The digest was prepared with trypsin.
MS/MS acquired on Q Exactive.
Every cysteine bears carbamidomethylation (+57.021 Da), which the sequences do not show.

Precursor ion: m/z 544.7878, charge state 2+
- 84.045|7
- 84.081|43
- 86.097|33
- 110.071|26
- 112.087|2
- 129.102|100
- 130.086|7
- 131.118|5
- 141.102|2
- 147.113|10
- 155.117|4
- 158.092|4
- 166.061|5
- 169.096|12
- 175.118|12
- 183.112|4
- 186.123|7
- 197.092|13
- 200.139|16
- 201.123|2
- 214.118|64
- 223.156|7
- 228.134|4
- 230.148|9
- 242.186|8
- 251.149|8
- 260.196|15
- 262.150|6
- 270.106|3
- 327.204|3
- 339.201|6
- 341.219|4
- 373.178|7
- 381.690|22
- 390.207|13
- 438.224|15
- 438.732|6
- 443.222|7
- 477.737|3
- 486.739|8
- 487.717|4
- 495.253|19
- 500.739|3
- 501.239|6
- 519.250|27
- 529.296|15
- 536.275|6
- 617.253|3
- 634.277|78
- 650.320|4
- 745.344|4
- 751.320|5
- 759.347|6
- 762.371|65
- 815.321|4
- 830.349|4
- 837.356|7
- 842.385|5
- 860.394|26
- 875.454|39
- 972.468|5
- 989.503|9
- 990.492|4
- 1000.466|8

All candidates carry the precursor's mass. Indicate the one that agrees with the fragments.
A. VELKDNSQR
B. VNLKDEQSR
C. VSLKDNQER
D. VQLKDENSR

(B)
The b and y ion matches total 4 for A, 12 for B, 3 for C and 6 for D.

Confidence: confident
Interpreted peaks: 175.118: y1 +R; 262.150: y2 +S; 390.207: y3 +Q; 519.250: y4 +E; 634.277: y5 +D; 762.371: y6 +K; 381.690: y6++; 875.454: y7 +L; 989.503: y8 +N; 495.253: y8++; 214.118: b2 +VN; 327.204: b3 +L; 158.092: y1-NH3; 373.178: y3-NH3; 501.239: y4-H2O; 617.253: y5-NH3; 745.344: y6-NH3; 972.468: y8-NH3; 486.739: y8-NH3++; 197.092: b2-NH3; 186.123: a2; 536.275: prec-NH3++; 200.139: int(NL-CO); 228.134: int(NL); 242.186: int(LK); 84.045: imm(E-H2O); 84.081: imm(K-NH3); 86.097: imm(L/I); 112.087: imm(R-NH3)